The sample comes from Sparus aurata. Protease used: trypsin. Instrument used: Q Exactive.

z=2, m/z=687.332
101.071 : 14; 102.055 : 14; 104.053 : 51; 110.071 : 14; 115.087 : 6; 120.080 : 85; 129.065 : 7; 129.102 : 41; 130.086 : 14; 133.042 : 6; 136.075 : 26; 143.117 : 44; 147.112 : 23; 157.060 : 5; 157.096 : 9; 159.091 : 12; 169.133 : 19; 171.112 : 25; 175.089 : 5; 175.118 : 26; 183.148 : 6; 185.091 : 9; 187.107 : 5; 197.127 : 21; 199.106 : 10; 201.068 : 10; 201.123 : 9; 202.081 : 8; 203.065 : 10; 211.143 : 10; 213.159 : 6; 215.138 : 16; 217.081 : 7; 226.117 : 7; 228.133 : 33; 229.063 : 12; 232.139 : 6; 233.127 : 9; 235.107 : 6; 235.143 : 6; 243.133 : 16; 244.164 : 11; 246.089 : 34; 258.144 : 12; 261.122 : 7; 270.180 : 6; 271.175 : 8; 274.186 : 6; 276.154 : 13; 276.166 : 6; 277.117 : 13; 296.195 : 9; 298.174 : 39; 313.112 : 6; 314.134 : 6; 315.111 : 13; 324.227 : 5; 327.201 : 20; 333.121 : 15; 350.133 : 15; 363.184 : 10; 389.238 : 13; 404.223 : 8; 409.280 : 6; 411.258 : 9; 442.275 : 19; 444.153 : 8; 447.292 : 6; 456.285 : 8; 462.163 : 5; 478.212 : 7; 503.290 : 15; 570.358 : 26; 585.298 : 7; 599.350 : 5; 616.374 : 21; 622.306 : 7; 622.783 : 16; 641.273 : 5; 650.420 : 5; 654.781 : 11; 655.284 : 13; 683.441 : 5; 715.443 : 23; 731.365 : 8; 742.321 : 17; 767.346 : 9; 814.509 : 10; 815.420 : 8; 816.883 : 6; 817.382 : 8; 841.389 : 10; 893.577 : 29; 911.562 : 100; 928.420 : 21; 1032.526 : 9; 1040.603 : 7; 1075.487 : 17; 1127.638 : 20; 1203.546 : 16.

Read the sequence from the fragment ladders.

The precursor at m/z 687.332, charge 2+, has a neutral mass of 1372.649 Da.

y ladder, read from the C-terminal end, beginning with water plus a proton (19.018):
y1 147.112: +128.094 = K
y2 276.154: +129.042 = E
y3 363.184: +87.030 = S
y4 478.212: +115.028 = D
y5 641.273: +163.061 = Y
y6 742.321: +101.048 = T
y7 841.389: +99.068 = V
y8 928.420: +87.031 = S
y9 1075.487: +147.067 = F
y 1203.546: +128.059 = a gap that may be Q, or A + G (this step gives no order)
Interval from the last y ion to the full peptide (MH+): 170.11 = a gap that may be A + V, or G + L/I (this step gives no order)

We read the b series from the N-terminus, starting from a proton (1.007):
b2 171.112: +170.105 = a gap that may be A + V, or G + L/I (this step gives no order)
b3 228.133: +57.021 = G

Across the two ladders, b 228.133 to the complement of y 1075.487: 71.04 = A

Sequence with mass gaps: [170.105]GAFSVTYDSEK.

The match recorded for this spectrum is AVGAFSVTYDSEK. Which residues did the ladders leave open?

AV accounts for the 170.105 gap (calc. 170.106).
Its calculated mass is 1372.651 Da, and the precursor gives 1372.649.

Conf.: 99%
Marked peaks: imm(E) (102.055), imm(F) (120.080), y1-18 (129.102), y1-17 (130.086), imm(Y) (136.075), a2 (143.117), y1 (147.112), b2 (171.112), b3 (228.133), y2-18 (258.144), y2 (276.154), y3 (363.184), y4 (478.212), y5 (641.273), y6 (742.321), y7 (841.389), y8 (928.420), y9 (1075.487), y11 (1203.546)